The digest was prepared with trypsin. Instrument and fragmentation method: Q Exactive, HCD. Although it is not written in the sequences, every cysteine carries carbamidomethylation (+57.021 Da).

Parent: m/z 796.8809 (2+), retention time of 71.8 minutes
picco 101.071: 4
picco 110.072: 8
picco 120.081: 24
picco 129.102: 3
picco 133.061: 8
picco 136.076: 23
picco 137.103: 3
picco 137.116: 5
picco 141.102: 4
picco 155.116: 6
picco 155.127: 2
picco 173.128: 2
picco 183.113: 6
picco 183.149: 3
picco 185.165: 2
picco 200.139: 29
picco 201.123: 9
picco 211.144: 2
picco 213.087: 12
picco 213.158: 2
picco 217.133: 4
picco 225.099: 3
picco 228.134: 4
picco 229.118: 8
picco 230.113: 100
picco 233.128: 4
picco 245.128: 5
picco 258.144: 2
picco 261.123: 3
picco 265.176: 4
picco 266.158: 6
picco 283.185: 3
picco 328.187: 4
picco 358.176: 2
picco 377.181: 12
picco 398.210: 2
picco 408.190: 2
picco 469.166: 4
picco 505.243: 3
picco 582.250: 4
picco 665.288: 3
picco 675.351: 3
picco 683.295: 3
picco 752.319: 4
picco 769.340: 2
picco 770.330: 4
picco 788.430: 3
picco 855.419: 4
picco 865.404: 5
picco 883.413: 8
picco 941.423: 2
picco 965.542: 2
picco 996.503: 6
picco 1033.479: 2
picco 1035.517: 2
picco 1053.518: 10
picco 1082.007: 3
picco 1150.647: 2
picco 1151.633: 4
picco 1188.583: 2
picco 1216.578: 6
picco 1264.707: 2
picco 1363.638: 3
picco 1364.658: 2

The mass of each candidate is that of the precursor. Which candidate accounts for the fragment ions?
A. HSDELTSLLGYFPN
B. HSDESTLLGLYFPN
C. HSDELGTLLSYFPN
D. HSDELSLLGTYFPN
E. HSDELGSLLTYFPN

The answer is A.

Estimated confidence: almost certain
Annotation: 133.061 [y1 +N]; 230.113 [y2 +P]; 377.181 [y3 +F]; 225.099 [b2 +HS]; 469.166 [b4 +DE]; 582.250 [b5 +L]; 683.295 [b6 +T]; 770.330 [b7 +S]; 883.413 [b8 +L]; 996.503 [b9 +L]; 1053.518 [b10 +G]; 1216.578 [b11 +Y]; 1363.638 [b12 +F]; 213.087 [y2-NH3]; 665.288 [b6-H2O]; 752.319 [b7-H2O]; 865.404 [b8-H2O]; 1035.517 [b10-H2O]; 855.419 [a8]; 1188.583 [a11]; 173.128 [SL-CO internal]; 183.113 [SL-H2O internal]; 201.123 [SL internal]; 217.133 [FP-CO internal]; 245.128 [FP internal]; 408.190 [YFP internal]; 110.072 [imm. H]; 120.081 [imm. F]; 136.076 [imm. Y]